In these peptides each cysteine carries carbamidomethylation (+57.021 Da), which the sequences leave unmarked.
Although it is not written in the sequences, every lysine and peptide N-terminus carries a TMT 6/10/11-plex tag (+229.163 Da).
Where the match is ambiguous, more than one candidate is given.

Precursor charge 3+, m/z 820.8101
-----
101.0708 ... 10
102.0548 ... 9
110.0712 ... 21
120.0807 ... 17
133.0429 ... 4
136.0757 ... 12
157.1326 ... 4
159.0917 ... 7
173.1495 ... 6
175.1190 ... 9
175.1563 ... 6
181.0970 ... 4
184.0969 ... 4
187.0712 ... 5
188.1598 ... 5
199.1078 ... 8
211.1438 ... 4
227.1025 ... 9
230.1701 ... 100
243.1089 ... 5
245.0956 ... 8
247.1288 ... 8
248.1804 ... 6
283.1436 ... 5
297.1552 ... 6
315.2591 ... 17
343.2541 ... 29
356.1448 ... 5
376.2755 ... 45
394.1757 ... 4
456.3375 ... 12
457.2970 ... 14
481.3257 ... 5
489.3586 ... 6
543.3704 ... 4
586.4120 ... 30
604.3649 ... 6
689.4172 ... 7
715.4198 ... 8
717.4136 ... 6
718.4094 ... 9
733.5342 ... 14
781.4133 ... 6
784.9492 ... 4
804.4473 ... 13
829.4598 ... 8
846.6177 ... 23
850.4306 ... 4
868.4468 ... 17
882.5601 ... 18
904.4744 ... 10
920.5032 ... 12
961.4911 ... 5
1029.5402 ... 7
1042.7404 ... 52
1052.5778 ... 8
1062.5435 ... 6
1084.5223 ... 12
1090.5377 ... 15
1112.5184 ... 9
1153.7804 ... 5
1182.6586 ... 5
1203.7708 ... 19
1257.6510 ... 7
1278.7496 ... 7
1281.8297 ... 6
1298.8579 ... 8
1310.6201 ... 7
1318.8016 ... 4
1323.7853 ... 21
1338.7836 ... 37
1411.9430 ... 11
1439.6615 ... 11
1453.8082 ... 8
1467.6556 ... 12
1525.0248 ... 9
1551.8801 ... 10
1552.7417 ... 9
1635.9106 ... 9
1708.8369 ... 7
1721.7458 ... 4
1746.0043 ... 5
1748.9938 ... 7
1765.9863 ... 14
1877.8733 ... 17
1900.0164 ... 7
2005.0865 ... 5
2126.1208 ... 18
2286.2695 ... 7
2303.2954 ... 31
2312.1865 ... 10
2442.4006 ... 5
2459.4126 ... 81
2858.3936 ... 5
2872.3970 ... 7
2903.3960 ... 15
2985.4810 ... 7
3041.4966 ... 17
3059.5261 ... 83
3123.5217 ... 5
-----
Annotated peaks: y1 +K 376.28; y2 +K 733.53; y3 +L 846.62; y4^2+ +D 481.33; y6 +LE 1203.77; y7 +D 1318.80; y11 1746.00; y14 +SGD 2005.09; b1 +L 343.25; b2 +I 456.34; b3 +S 543.37; b5 +GD 715.42; b6 +N 829.46; b8 +AE 1029.54; b10 +ID 1257.65; a1 315.26; Imm-E 102.05; cleaved tag 230.17
First choice: LISGDNAEIDLEDLKK (prob. 99%)
Modifications: only the fixed ones; Monoisotopic mass: 2459.4092 Da; Bond coverage: 12 of 15; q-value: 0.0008; Protein: Ubiquitin-protein ligase E3B (UBE3B, Q7Z3V4); Taxon: Homo sapiens; Order taken from the database: G4-D5, A7-E8, L11-E12

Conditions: Sample from Homo sapiens. The digesting enzyme was trypsin. Instrument for these spectra: Q Exactive HF-X. Processing: isotope clusters collapsed and converted to charge 1; other peaks left as measured.